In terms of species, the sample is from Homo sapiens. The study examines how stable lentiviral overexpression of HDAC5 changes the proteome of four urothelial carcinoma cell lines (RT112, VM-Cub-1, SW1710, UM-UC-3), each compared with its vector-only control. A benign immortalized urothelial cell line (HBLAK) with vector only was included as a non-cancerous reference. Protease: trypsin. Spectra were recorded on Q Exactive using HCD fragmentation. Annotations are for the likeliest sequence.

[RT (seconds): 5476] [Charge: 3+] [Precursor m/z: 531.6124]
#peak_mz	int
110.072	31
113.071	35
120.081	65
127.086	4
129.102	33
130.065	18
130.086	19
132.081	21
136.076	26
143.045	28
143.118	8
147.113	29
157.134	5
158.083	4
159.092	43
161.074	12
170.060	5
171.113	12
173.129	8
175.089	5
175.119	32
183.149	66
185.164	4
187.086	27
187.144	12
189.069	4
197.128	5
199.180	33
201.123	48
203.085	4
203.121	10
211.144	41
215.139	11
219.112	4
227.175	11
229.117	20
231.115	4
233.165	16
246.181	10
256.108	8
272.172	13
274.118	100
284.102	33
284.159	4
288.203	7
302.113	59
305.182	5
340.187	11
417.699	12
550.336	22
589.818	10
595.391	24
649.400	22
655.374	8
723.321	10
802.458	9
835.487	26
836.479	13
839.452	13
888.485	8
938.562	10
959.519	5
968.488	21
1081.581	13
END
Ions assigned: 147.113: y1, 246.181: y2, 173.129: y3 2+, 839.452: y7, 968.488: y8, 1081.581: y9, 589.818: y10 2+, 302.113: b2, 129.102: y1-H2O, 130.086: y1-NH3, 284.102: b2-H2O, 274.118: a2, 340.187: int. PLE, 110.072: H immonium, 159.092: W immonium
Call: DWLPLEGWNHVVK
Conf.: near certain
Not ruled out: none in contention
Mods: none | Calculated mass: 1591.8147 Da | Taxon: Homo sapiens | Observed mass: 1591.815 Da | Order not fixed by the main ion series: D1-W2, G7-H10